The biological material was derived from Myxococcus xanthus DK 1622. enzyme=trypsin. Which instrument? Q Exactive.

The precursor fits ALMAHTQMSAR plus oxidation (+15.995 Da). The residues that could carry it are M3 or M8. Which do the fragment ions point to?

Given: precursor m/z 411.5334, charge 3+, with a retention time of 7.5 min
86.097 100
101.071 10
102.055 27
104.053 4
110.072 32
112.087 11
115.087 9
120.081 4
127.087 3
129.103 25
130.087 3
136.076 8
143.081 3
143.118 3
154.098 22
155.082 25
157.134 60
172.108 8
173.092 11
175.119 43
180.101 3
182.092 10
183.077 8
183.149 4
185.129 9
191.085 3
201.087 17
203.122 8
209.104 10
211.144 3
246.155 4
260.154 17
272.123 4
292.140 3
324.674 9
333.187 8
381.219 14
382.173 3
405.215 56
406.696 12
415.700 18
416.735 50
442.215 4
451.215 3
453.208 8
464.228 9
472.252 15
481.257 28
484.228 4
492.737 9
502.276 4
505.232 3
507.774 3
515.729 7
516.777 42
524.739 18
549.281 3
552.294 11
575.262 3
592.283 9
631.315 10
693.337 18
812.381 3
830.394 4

Modified at M3: ALM[Oxidation]AHTQMSAR. A modification at M3 accounts for y7 2+ at 415.700, y5 at 592.283 and y6 at 693.337, whereas one at M8 does not.

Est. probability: 99%
Ions assigned:
L/I immonium 86.097
Q immonium 101.071
M immonium 104.053
H immonium 110.072
R-NH3 immonium 112.087
a2 157.134
y1 175.119
b2 185.129
AH internal 209.104
y2 246.155
y3 333.187
y7-H2O 2+ 406.696
y7 2+ 415.700
y8-H2O 2+ 442.215
y8 2+ 451.215
y4 464.228
y9-CH4SO 2+ 492.737
y9-H2O 2+ 515.729
y9 2+ 524.739
y5-NH3 575.262
y5 592.283
y6 693.337
y7-H2O 812.381
y7 830.394